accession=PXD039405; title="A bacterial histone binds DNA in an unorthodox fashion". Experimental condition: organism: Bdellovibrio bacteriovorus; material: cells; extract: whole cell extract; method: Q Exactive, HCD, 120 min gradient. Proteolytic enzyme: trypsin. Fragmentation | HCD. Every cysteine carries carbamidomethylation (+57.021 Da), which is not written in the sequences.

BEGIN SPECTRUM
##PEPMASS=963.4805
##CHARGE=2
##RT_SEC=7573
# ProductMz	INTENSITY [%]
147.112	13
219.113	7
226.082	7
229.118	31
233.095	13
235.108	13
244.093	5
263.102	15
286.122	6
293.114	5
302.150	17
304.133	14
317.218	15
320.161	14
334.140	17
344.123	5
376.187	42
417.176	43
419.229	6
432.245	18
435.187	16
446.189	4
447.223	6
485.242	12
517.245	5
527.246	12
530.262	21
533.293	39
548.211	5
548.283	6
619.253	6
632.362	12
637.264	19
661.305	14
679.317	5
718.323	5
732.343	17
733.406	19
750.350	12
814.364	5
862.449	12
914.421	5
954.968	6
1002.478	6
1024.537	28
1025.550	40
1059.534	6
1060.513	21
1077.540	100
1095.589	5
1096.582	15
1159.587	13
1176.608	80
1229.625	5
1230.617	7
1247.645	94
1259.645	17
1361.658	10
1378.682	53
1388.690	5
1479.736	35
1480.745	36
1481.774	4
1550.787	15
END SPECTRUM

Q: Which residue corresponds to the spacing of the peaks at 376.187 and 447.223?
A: The peaks are 71.036 apart, matching alanine (A) with residue mass 71.037.

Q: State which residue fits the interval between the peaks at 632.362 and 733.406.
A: Gap: 101.044 | Match: threonine (T) | Residue mass: 101.048

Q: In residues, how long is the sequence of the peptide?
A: 18 residues.

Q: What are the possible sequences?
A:
1) IDFATMAVNTETVTDAVK - 99%

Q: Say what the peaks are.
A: y1 (147.112), y3 (317.218), y4 (432.245), y5 (533.293), y6 (632.362), y7 (733.406), y8 (862.449), y10 (1077.540), y11 (1176.608), y12 (1247.645), y13 (1378.682), y14 (1479.736), y15 (1550.787), b2 (229.118), b3 (376.187), b4 (447.223), b6 (679.317), b7 (750.350), y10-18 (1059.534), y10-17 (1060.513), y11-17 (1159.587), y12-18 (1229.625), y12-17 (1230.617), y13-17 (1361.658), b5-18 (530.262), b6-18 (661.305), b7-18 (732.343), a4 (419.229), parent-17^2+ (954.968), int(FA) (219.113), int(TM) (233.095), int(DF-28) (235.108), int(DF) (263.102), int(ATM-18) (286.122), int(MAV) (302.150), int(ATM) (304.133), int(FAT) (320.161), int(DFA) (334.140), int(DFAT) (435.187), int(NTET) (446.189), y14 isotope (1480.745)

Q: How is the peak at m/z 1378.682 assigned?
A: Assignment for m/z 1378.682: y13, i.e. the last 13 residues (MAVNTETVTDAVK), charge 1+.

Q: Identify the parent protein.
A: Protein translocase subunit SecA (secA, Q6MR29, Bdellovibrio bacteriovorus), residues 705 to 722.

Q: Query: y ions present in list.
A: y1, y3, y4, y5, y6, y7, y8, y10, y11, y12, y13, y14 and y15.

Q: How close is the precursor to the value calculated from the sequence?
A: Taking 963.4799 as the calculated m/z, the error equals +0.7 ppm.